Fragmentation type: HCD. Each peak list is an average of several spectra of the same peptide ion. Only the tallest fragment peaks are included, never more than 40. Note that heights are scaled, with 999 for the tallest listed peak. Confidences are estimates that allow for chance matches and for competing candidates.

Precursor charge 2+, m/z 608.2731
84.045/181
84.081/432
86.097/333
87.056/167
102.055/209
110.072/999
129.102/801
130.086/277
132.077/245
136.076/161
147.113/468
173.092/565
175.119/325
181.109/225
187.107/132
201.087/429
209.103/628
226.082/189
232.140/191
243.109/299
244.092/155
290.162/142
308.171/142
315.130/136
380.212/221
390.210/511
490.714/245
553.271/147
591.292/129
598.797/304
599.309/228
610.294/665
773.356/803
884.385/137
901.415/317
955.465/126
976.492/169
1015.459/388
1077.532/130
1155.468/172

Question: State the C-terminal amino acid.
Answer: It is arginine (R).

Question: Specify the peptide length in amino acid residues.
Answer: Length: 10 residues.

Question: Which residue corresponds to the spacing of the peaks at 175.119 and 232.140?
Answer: Subtraction gives 57.021, which matches the residue mass of glycine (G) (57.021).

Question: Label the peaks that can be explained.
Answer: [(773.356, "y6"), (610.294, "y5"), (173.092, "a2"), (390.210, "y4"), (201.087, "b2"), (1015.459, "y8"), (175.119, "y1"), (901.415, "y7"), (102.055, "E immonium"), (232.140, "y2"), (84.045, "E-H2O immonium"), (87.056, "N immonium"), (136.076, "Y immonium"), (884.385, "y7-NH3"), (315.130, "b3")]

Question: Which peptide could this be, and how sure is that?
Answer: AENQYY(+57.02)GTGR
Estimated confidence: confident, 99%